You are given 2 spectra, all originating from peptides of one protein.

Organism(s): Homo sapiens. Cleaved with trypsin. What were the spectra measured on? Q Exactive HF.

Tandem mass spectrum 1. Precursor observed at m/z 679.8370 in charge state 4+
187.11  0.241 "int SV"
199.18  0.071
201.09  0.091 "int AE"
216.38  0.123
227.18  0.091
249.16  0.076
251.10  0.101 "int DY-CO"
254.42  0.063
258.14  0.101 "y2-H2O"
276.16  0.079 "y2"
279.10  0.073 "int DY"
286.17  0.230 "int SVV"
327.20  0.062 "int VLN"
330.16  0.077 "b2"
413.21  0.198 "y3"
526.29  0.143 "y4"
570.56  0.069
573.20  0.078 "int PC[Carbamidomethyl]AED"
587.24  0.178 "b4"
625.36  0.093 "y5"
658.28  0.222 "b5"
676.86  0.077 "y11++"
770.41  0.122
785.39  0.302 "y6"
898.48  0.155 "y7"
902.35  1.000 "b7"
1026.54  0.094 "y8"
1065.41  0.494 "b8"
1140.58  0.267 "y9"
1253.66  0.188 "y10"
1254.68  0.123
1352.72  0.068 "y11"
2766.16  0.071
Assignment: [Delta:H(2)C(2)]-RM[Oxidation]PC[Carbamidomethyl]AEDYLSVVLNQLC[Carbamidomethyl]VLHEK
Probability correct: 90%

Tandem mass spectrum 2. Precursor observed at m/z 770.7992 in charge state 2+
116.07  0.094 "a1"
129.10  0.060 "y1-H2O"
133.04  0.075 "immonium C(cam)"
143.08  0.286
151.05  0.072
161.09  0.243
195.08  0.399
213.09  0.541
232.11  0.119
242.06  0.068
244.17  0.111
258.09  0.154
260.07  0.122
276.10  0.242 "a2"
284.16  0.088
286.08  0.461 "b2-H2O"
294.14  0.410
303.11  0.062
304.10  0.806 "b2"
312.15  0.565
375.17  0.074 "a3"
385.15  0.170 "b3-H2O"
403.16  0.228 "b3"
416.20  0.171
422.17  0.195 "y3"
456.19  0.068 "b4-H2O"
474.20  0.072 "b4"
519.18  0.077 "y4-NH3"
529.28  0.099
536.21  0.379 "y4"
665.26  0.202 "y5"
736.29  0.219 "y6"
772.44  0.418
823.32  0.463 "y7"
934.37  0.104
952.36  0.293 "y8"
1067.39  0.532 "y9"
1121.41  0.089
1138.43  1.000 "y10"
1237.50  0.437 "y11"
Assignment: [Acetyl]-TC[Carbamidomethyl]VADESAENC[Carbamidomethyl]DK
Probability correct: 85%

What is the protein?
Albumin (ALB, P02768).

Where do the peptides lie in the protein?
TCVADESAENCDK (76-88), RMPCAEDYLSVVLNQLCVLHEK (469-490).

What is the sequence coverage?
35 of 609 residues; coverage 6%.